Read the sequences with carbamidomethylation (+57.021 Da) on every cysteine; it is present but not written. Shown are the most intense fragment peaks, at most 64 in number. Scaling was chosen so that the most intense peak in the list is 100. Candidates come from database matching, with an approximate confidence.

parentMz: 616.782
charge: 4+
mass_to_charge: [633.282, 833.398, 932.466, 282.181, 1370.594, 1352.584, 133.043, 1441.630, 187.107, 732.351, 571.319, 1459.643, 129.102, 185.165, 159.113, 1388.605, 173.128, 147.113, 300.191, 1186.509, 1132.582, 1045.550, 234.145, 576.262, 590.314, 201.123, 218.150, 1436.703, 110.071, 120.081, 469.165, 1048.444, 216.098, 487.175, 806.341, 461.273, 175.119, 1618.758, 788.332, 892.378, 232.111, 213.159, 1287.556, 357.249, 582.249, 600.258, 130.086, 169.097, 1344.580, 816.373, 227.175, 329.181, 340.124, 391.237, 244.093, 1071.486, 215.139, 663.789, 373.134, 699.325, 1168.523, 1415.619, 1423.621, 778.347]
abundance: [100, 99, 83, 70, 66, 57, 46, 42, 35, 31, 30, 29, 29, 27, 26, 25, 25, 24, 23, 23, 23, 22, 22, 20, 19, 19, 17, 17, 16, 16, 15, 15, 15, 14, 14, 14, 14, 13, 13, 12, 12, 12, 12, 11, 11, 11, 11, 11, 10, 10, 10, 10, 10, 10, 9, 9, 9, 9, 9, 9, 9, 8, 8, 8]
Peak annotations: immonium H (110.071); y1-H2O (129.102); y1-NH3 (130.086); immonium C(cam) (133.043); y1 (147.113); y2-NH3 (201.123); y2 (218.150); y3-H2O (329.181); b3 (340.124); int(GDEA) (373.134); b4 (469.165); y6 (576.262); b5 (582.249); y7 (633.282); y8 (732.351); a7 (778.347); b7-H2O (788.332); b7 (806.341); y9 (892.378); b10 (1071.486); b11 (1186.509); b12 (1287.556); b13-H2O (1370.594); b13 (1388.605); b14-H2O (1441.630); b14 (1459.643)
Proposed sequence: SDHELSHPPADTTALCVGGGDEAK, 0.99
Modified residues: only the fixed ones | Cleavages seen: 15 of 23 | Measured neutral mass: 2463.099 Da

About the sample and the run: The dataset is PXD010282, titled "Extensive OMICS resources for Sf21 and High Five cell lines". The study covers Spodoptera frugiperda and Trichoplusia ni. Sample conditions: strain: Sf21; material: cells; extract: tryptic peptides, high pH reversed-phase prefractionated; method: MaxQuant Andromeda peak list, HCD FTMS. Digestion enzyme: trypsin. The software merged each recognised isotope cluster into one peak at charge 1.